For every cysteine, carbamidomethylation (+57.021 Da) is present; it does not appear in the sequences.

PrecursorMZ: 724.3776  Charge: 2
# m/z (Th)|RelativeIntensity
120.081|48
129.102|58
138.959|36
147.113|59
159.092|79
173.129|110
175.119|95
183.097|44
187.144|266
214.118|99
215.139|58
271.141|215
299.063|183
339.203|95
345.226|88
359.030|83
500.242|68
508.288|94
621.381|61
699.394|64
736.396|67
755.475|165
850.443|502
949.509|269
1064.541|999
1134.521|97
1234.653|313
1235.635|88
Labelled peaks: {"175.119": "y1", "345.226": "y3", "508.288": "y4", "621.381": "y5", "736.396": "y6", "850.443": "y7", "949.509": "y8", "1064.541": "y9", "1234.653": "y11", "214.118": "b2", "271.141": "b3"}
Call: VNGLDVNDIYGLR [99%]
Modified residues: none | Chemical formula: C63H102N18O21 | Theoretical neutral mass: 1446.7467 Da | Matched intensity: 64% | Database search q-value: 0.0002 | Species: Trichoplusia ni | Observed mass: 1446.741 Da

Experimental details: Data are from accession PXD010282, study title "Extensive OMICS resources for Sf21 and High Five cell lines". The study's record names Spodoptera frugiperda and Trichoplusia ni. Sample details: strain: High Five; material: cells; extract: tryptic peptides, high pH reversed-phase prefractionated; method: MaxQuant Andromeda peak list, HCD FTMS. Proteolysis was carried out with trypsin. Fragment m/z values are singly charged equivalents where a charge could be assigned, and as recorded otherwise.